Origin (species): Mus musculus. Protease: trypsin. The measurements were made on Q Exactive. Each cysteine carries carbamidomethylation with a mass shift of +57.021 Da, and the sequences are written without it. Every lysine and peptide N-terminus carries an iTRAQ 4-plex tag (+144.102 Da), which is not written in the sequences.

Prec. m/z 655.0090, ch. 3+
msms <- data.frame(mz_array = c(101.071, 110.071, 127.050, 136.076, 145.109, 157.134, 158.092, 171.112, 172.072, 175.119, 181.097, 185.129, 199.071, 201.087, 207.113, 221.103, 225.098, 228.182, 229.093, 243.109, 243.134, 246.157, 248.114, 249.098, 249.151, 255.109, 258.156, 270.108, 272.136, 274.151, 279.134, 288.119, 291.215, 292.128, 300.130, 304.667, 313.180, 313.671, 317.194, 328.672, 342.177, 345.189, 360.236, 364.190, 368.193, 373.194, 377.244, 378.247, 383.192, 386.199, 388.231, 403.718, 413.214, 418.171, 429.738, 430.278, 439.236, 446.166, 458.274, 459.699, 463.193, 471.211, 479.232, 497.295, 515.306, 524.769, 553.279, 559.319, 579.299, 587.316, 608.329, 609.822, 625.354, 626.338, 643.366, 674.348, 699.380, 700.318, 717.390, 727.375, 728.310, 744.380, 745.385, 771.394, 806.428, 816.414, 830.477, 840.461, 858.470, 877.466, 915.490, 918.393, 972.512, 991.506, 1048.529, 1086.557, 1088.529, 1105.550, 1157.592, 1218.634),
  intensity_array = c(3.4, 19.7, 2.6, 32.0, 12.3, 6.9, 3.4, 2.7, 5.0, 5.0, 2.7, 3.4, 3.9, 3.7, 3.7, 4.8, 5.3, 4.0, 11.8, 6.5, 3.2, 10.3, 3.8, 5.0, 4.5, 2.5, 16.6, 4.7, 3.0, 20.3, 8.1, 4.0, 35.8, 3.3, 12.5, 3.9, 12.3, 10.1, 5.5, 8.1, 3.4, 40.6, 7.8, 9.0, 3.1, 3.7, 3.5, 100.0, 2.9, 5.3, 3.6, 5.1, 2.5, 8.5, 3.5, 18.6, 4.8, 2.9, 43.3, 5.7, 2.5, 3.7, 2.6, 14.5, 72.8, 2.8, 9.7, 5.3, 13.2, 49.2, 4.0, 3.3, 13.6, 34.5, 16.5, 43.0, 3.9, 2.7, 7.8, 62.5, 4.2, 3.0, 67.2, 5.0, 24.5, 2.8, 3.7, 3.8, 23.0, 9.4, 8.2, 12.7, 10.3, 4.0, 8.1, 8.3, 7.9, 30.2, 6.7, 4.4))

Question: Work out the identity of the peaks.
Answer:
291.215 y1 +K
378.247 y2 +S
515.306 y3 +H
258.156 y3++
643.366 y4 +Q
806.428 y5 +Y
403.718 y5++
877.466 y6 +A
439.236 y6++
991.506 y7 +N
1048.529 y8 +G
524.769 y8++
1105.550 y9 +G
553.279 y9++
1218.634 y10 +I
609.822 y10++
274.151 b1 +E
345.189 b2 +A
458.274 b3 +I
587.316 b4 +E
674.348 b5 +S
745.385 b6 +A
858.470 b7 +I
915.490 b8 +G
972.512 b9 +G
1086.557 b10 +N
1157.592 b11 +A
360.236 y2-H2O
497.295 y3-H2O
249.151 y3-H2O++
625.354 y4-H2O
626.338 y4-NH3
313.180 y4-H2O++
313.671 y4-NH3++
1088.529 y9-NH3
727.375 b6-H2O
840.461 b7-H2O
246.157 a1
317.194 a2
430.278 a3
559.319 a4
717.390 a6
830.477 a7
157.134 internal-AI-CO
171.112 internal-IG
172.072 internal-GN
185.129 internal-AI
225.098 internal-HS
229.093 internal-GGN
243.109 internal-GNA
243.134 internal-IE
270.108 internal-ESA-H2O
288.119 internal-ESA
292.128 internal-YQ
300.130 internal-GGNA
342.177 internal-IGGN
101.071 imm. Q
110.071 imm. H
136.076 imm. Y
145.109 tag ion

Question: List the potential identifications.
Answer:
  EAIESAIGGNAYQHSK	0.99